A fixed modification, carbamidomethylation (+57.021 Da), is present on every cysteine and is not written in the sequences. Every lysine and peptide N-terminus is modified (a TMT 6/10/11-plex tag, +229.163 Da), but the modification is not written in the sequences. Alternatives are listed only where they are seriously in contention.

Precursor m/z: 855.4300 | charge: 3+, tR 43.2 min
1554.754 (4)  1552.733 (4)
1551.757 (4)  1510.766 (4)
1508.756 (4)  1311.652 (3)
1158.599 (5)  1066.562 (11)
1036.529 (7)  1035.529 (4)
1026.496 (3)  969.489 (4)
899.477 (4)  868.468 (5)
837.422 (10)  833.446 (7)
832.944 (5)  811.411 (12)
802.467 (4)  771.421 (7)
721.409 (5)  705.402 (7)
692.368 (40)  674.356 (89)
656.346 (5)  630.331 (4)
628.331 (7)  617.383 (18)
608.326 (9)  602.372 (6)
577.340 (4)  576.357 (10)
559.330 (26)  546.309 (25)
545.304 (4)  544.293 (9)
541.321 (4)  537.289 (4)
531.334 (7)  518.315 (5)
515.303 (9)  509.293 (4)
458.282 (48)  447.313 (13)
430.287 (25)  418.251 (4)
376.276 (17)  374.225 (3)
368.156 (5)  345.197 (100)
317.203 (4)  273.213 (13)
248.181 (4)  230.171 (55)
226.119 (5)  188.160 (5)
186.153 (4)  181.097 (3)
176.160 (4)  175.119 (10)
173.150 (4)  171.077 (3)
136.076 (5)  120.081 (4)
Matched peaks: 376.276 = y1 +K, 447.313 = y2 +A, 576.357 = y3 +E, 705.402 = y4 +E, 868.468 = y5 +Y, 1066.562 = y7 +PT, 317.203 = b1 +S, 418.251 = b2 +T, 546.309 = b3 +Q, 771.421 = b5 +PQ, 899.477 = b6 +Q, 430.287 = y2-NH3, 559.330 = y3-NH3, 518.315 = a3, 136.076 = immonium Y, 230.171 = intact tag
Candidate sequences:
  STQPQQNNEELPTYEEAK - 0.90
Modified residues: only the fixed ones
Elemental formula: C104[13C]8H176N26[15N]2O40
Monoisotopic mass: 2563.2808 Da
Matched intensity: 30%
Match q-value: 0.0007
Source protein: Angiomotin-like protein 1 (Amotl1, Q9D4H4)
Organism: Mus musculus

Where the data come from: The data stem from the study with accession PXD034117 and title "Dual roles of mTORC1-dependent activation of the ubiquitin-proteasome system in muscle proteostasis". The sample was sourced from Mus musculus. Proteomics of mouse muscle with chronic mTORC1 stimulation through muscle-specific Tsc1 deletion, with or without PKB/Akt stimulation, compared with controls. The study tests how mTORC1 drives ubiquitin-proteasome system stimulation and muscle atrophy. Recorded for this sample: material: skeletal muscle. The protein sample was treated with trypsin for digestion. MS/MS acquired on Q Exactive HF.